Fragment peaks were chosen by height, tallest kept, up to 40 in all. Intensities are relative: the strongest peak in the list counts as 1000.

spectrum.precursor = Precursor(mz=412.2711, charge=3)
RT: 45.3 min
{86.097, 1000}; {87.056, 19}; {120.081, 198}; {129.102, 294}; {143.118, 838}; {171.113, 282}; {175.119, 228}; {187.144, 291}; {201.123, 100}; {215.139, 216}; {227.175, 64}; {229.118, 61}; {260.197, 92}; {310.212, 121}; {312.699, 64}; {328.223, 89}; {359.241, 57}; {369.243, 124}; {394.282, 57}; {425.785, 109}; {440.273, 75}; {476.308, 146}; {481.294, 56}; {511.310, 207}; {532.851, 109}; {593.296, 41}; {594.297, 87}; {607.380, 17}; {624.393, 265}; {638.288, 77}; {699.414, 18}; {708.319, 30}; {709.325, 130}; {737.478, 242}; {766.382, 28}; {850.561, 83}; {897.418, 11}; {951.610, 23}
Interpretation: AVLTILLAHKR
Confidence: 0.99
Formula: C57H103N17O13 | Calculated monoisotopic mass: 1233.7921 Da | Precursor mass error: -0.5 ppm | Bonds covered: 8 of 10 | Protein's organism: Mus musculus | Measured neutral mass: 1233.791 Da | Order not shown by the fragments: A1-V2, H9-K10
Matched peaks:
{86.097, 1000} "immonium L/I"; {87.056, 19} "unassigned"; {120.081, 198} "unassigned"; {129.102, 294} "unassigned"; {143.118, 838} "a2"; {171.113, 282} "b2"; {175.119, 228} "y1"; {187.144, 291} "LT-CO internal"; {201.123, 100} "unassigned"; {215.139, 216} "LT internal"; {227.175, 64} "IL internal"; {229.118, 61} "unassigned"; {260.197, 92} "unassigned"; {310.212, 121} "LTI-H2O internal"; {312.699, 64} "y5²⁺"; {328.223, 89} "LTI internal"; {359.241, 57} "unassigned"; {369.243, 124} "y6²⁺"; {394.282, 57} "unassigned"; {425.785, 109} "y7²⁺"; {440.273, 75} "y3"; {476.308, 146} "y8²⁺"; {481.294, 56} "unassigned"; {511.310, 207} "y4"; {532.851, 109} "y9²⁺"; {593.296, 41} "unassigned"; {594.297, 87} "unassigned"; {607.380, 17} "unassigned"; {624.393, 265} "y5"; {638.288, 77} "unassigned"; {699.414, 18} "unassigned"; {708.319, 30} "unassigned"; {709.325, 130} "unassigned"; {737.478, 242} "y6"; {766.382, 28} "unassigned"; {850.561, 83} "y7"; {897.418, 11} "unassigned"; {951.610, 23} "y8"

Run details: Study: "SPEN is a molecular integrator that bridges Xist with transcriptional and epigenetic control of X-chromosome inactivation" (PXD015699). The biological source of the sample is Mus musculus. The sample: material: nuclear extract; extract: GFP-trap immunoprecipitate. Protease for the digest: trypsin. Data were collected with HCD fragmentation on Q Exactive HF-X.